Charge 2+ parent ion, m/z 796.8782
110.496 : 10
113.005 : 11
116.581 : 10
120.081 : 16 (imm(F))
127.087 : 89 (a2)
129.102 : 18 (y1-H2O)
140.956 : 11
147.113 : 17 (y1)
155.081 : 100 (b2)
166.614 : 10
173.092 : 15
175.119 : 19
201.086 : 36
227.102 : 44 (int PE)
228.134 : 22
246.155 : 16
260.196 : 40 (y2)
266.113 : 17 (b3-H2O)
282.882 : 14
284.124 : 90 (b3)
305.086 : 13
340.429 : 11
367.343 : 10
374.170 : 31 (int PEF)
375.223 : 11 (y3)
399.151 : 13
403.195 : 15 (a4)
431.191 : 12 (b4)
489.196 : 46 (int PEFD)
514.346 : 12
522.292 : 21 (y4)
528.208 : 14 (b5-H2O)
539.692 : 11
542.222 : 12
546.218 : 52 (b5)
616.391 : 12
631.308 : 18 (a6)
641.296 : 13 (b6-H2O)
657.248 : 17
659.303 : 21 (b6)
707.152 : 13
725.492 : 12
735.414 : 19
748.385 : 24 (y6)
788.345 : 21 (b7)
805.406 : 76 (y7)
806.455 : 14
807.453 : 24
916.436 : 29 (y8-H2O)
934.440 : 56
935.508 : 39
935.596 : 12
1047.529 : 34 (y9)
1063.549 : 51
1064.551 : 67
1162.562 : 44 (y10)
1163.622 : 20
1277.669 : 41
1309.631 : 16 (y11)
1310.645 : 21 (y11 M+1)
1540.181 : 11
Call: GPEFDIEGPEFDIK 99%
Theoretical neutral mass: 1591.7406 Da; Precursor mass error: +0.8 ppm; Share of listed intensity explained: 59%; Bond coverage: 11 of 13; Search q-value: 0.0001; Protein: AHNAK nucleoprotein (AHNAK, A0A671VWS5); Species: Sparus aurata; Measured neutral mass: 1591.742 Da; Order taken from the database: G1-P2, P9-E10

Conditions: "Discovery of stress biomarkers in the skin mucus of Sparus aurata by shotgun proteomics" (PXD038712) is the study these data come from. The sample comes from Sparus aurata. Peptides were generated by digestion with trypsin. MS instrument: Q Exactive.